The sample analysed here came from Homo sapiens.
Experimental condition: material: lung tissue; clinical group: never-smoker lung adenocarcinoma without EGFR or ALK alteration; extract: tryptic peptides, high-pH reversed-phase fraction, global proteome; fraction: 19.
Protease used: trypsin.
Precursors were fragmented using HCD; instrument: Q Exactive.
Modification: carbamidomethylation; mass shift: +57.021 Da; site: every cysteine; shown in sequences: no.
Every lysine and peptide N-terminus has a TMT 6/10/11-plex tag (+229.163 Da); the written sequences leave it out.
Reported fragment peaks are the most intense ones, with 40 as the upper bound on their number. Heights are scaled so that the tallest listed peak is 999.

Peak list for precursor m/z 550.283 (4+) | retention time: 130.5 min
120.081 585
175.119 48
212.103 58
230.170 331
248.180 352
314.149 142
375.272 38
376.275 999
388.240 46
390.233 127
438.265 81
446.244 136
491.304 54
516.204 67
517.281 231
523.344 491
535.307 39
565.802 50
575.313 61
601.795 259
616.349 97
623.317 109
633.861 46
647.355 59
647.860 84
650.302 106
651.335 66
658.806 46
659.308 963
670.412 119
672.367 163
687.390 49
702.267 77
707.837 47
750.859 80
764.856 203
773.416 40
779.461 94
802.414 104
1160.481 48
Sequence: SEAVADREDDPNFFK (confidence 99%)
PTMs: only the fixed ones; Theoretical neutral mass: 2197.1057 Da; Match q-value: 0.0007; Source protein: Glutamate dehydrogenase 1, mitochondrial (GLUD1, P00367); Protein positions: 54-68; Observed mass: 2197.103 Da; Termini: one end was not made by the enzyme; Residues whose order the peaks leave open: S1-E2, R7-D9
Matched peaks: 120.08 is Imm-F, 212.10 is internal-PN, 230.17 is intact tag, 376.28 is y(1), 446.24 is b(2), 516.20 is internal-DRED, 517.28 is b(3), 523.34 is y(2), 601.80 is b(9)^2, 616.35 is b(4), 650.30 is b(10)-18^2, 659.31 is b(10)^2, 670.41 is y(3), 687.39 is b(5), 707.84 is b(11)^2, 764.86 is b(12)^2, 802.41 is b(6)